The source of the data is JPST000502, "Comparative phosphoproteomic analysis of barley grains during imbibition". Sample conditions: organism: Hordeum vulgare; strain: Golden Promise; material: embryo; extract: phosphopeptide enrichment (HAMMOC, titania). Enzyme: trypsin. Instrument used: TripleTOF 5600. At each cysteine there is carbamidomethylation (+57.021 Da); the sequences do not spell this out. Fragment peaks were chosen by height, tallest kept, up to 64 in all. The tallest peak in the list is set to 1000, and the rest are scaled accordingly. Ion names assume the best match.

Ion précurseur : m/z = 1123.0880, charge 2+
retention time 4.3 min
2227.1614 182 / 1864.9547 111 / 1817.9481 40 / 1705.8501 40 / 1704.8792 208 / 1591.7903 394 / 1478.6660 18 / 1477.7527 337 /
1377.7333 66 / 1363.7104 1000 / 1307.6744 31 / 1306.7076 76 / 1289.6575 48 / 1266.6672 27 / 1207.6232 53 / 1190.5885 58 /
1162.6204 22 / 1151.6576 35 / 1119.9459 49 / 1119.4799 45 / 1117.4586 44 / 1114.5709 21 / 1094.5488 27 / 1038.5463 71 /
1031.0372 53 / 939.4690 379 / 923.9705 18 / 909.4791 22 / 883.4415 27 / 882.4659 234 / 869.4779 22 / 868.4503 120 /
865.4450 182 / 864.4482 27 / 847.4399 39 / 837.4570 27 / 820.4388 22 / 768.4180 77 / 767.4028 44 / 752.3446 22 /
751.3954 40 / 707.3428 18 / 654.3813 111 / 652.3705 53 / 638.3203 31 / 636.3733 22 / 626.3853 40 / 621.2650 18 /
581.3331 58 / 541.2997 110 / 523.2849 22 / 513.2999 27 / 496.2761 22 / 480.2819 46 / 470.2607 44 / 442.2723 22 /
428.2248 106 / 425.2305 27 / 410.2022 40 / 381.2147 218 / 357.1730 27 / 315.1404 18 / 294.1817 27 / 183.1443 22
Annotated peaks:
| m/z | ion |
|---|---|
| 294.1817 | y2 |
| 381.2147 | y3 |
| 480.2819 | y4 |
| 581.3331 | y5 |
| 652.3705 | y6 |
| 767.4028 | y7 |
| 868.4503 | y8 |
| 939.4690 | y9 |
| 1038.5463 | y10 |
| 1266.6672 | y12 |
| 1363.7104 | y13 |
| 1477.7527 | y14 |
| 1591.7903 | y15 |
| 1704.8792 | y16 |
| 1817.9481 | y17 |
| 909.4791 | y17(2+) |
| 1031.0372 | y20(2+) |
| 541.2997 | b6 |
| 654.3813 | b7 |
| 768.4180 | b8 |
| 882.4659 | b9 |
| 1094.5488 | b11 |
| 1207.6232 | b12 |
| 1306.7076 | b13 |
| 1377.7333 | b14 |
| 1864.9547 | b19 |
| 410.2022 | b5-H2O |
| 523.2849 | b6-H2O |
| 636.3733 | b7-H2O |
| 751.3954 | b8-NH3 |
| 864.4482 | b9-H2O |
| 865.4450 | b9-NH3 |
| 1190.5885 | b12-NH3 |
| 1289.6575 | b13-NH3 |
| 513.2999 | a6 |
| 626.3853 | a7 |
| 1114.5709 | parent-NH3(2+) |
| 496.2761 | int. PDLVA |
Peptide: AIGADLLNNPDLVATDATVSFK
Estimated confidence: firm, 99%
Mods: none
Molecular formula: C99H161N25O34
Monoisotopic mass: 2244.1638 Da
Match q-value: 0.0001